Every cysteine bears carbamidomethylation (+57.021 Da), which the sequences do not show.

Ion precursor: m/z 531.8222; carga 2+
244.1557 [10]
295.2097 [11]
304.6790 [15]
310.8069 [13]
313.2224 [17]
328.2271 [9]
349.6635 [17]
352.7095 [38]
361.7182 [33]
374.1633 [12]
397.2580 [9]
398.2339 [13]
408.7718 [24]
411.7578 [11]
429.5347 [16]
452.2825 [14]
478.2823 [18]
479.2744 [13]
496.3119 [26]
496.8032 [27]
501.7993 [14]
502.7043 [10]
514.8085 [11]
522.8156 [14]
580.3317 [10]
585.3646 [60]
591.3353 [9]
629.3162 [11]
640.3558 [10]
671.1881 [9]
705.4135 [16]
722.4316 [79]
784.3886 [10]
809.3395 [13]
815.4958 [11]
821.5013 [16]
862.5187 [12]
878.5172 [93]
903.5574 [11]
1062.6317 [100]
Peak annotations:
y3: 328.2271
y6-H2O++: 352.7095
y6++: 361.7182
b5: 478.2823
y9++: 496.3119
prec-H2O++: 522.8156
y5: 585.3646
y6-NH3: 705.4135
y6: 722.4316
y7: 821.5013
y8: 878.5172
Top candidate: ALGVHTRPVL, 99%
Formula: C48H83N15O12
Calculated mass: 1061.6346 Da
Precursor mass error: -4.4 ppm
Protein: 5-methyltetrahydropteroyltriglutamate--homocysteine methyltransferase (metE, Q9AAW1)
Location: 167-176
Species: Caulobacter vibrioides
Measured neutral mass: 1061.630 Da
Stretches of unproven order: T6-R7, P8-L10

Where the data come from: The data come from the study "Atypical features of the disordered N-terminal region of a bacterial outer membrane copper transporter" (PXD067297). Species: Caulobacter vibrioides NA1000. Conditions of this sample: strain: NA1000; medium: PYE. Protein cleavage by trypsin. Run on timsTOF Pro.